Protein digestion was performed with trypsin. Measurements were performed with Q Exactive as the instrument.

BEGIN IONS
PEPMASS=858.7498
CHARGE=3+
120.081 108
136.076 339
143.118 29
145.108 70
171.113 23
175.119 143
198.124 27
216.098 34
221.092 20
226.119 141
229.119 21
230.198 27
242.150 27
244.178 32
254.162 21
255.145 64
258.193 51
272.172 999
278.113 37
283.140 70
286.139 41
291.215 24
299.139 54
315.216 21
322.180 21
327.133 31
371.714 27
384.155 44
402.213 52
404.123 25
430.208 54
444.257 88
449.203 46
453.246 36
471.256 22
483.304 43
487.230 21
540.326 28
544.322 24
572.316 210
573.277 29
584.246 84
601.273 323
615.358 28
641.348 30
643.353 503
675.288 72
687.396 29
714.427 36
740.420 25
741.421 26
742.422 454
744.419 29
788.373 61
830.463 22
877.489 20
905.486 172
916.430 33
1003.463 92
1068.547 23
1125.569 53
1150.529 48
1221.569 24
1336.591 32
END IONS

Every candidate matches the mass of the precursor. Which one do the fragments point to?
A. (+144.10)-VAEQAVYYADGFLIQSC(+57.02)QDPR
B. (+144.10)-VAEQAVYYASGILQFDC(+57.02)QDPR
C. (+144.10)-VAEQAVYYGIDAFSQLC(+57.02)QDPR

Chosen: C ((+144.10)-VAEQAVYYGIDAFSQLC(+57.02)QDPR). Count the b and y ions that match: 12 for A, 11 for B and 18 for C.

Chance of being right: 99%
Peak assignments:
175.119 → y1
272.172 → y2
675.288 → y5
788.373 → y6
916.430 → y7
1003.463 → y8
1150.529 → y9
1221.569 → y10
1336.591 → y11
244.178 → b1
315.216 → b2
444.257 → b3
572.316 → b4
643.353 → b5
742.422 → b6
905.486 → b7
1068.547 → b8
1125.569 → b9
254.162 → y2-18
255.145 → y2-17
544.322 → a4
615.358 → a5
714.427 → a6
877.489 → a7
143.118 → internal AV-28
171.113 → internal AV
216.098 → internal SQ
221.092 → internal YG
229.119 → internal ID
242.150 → internal QL
286.139 → internal GID
299.139 → internal YY-28
327.133 → internal YY
384.155 → internal YYG
404.123 → internal C(+57.02)QD
449.203 → internal YGID
120.081 → F immonium
136.076 → Y immonium
145.108 → whole tag